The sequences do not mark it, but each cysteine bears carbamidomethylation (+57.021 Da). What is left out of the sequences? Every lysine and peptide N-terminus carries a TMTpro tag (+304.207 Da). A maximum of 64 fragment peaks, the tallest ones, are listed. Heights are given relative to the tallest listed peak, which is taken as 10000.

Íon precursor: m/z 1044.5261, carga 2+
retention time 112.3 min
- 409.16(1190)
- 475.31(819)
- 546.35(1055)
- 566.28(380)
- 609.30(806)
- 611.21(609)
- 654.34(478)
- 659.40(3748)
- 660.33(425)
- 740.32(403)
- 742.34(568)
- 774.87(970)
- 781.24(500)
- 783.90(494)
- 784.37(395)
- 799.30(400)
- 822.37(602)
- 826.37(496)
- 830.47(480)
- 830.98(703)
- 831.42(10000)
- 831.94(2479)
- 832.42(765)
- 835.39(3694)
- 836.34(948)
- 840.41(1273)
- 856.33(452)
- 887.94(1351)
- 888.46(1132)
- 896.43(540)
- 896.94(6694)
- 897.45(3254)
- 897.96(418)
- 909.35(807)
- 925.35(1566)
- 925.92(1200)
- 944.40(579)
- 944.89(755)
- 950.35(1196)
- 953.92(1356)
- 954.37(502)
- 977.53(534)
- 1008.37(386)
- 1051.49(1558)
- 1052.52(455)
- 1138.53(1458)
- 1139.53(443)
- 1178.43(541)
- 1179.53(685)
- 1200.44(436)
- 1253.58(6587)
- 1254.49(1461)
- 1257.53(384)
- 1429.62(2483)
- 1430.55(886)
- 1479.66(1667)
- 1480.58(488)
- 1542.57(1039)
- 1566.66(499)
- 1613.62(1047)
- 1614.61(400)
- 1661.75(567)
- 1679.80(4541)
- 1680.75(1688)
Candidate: GIAIGDGYSDPESIIGGY
Reliability: 99%
Formula: C87[13C]7H143N19[15N]2O32
Bond coverage: 11 of 17
Cleavage: one end was not made by the enzyme
Order not fixed by the main ion series: G1-I2, G5-D6, P11-E12, I15-Y18
Matched peaks:
409.16: y4
609.30: y6
835.39: y8
950.35: y9
1200.44: y11
1257.53: y12
1429.62: y14
1542.57: y15
1613.62: y16
475.31: b2
546.35: b3
659.40: b4
831.42: b6
888.46: b7
1051.49: b8
1138.53: b9
1253.58: b10
1479.66: b12
1566.66: b13
1679.80: b14
1661.75: b14-H2O
660.33: b4 13C
836.34: y8 13C
1052.52: b8 13C
1139.53: b9 13C
1254.49: b10 13C
1430.55: y14 13C
1480.58: b12 13C
1614.61: y16 13C
1680.75: b14 13C

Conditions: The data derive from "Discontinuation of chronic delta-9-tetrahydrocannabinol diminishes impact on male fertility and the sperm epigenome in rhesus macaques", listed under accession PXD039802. The sample material stems from Macaca mulatta. Experimental condition: run type: fraction series; material: seminal fluid; mixed conditions: pre-THC, moderate THC, heavy THC and post-discontinuation samples plus pooled reference. Digested with trypsin. Instrument = Orbitrap Fusion. MS2 resolution: low (0.5 m/z tolerance).